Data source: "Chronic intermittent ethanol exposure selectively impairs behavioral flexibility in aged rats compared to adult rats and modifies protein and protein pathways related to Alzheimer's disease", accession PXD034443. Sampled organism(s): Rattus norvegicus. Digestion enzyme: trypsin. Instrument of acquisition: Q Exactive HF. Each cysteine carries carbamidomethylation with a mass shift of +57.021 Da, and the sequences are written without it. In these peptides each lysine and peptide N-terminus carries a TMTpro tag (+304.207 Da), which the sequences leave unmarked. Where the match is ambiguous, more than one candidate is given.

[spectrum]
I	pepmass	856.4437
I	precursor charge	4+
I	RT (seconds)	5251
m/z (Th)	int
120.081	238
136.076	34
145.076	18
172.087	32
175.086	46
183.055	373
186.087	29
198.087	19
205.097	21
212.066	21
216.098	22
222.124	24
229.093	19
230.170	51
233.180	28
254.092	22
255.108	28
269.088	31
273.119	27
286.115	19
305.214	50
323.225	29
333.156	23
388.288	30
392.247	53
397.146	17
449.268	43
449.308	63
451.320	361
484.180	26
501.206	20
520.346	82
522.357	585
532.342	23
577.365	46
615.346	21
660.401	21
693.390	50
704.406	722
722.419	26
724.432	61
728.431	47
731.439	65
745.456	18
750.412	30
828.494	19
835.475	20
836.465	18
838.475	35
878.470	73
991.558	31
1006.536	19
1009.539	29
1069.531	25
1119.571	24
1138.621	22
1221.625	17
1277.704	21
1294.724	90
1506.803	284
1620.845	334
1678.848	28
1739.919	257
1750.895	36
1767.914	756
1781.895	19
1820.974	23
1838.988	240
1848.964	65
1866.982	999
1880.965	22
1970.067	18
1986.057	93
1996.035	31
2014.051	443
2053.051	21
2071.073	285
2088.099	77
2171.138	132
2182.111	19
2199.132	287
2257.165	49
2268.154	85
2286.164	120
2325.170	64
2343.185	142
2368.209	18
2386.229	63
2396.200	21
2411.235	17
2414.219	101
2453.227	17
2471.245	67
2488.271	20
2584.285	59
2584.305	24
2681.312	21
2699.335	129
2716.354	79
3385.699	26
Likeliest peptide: SGPFGQIFRPDNFVFGQSGAGNNW[Oxidation]AK (confidence 0.90)
Theoretical neutral mass: 3421.7453 Da
Backbone bonds with an ion: 23 of 25
Measured neutral mass: 3421.746 Da
Residues whose order the peaks leave open: P3-F4, P10-D11
What each peak is: imm. F 120.081 | int(GQ) 186.087 | int(QS-H2O) 198.087 | int(FG) 205.097 | int(QS) 216.098 | int(NN) 229.093 | int(GQS-H2O) 255.108 | int(GQS) 273.119 | int(GNN) 286.115 | tag ion 305.214 | int(FGQ) 333.156 | b1+ 392.247 | b2+ 449.268 | y1+ 451.320 | y2+ 522.357 | b4+ 693.390 | a5+ 722.419 | y3+ 724.432 | b5+ 750.412 | y4+ 838.475 | b6+ 878.470 | b7+ 991.558 | y6+ 1009.539 | b8+ 1138.621 | b9-NH3+ 1277.704 | b9+ 1294.724 | b11+ 1506.803 | b12+ 1620.845 | a13+ 1739.919 | b13-NH3+ 1750.895 | b13+ 1767.914 | a14+ 1838.988 | b14-H2O+ 1848.964 | b14+ 1866.982 | a15+ 1986.057 | b15-H2O+ 1996.035 | b15+ 2014.051 | b16-H2O+ 2053.051 | b16+ 2071.073 | a17+ 2171.138 | b17-NH3+ 2182.111 | b17+ 2199.132 | b18-H2O+ 2268.154 | b18+ 2286.164 | b19-H2O+ 2325.170 | b19+ 2343.185 | a20+ 2386.229 | b20-H2O+ 2396.200 | b20+ 2414.219 | b21-H2O+ 2453.227 | b21+ 2471.245 | b23-H2O+ 2681.312 | b23+ 2699.335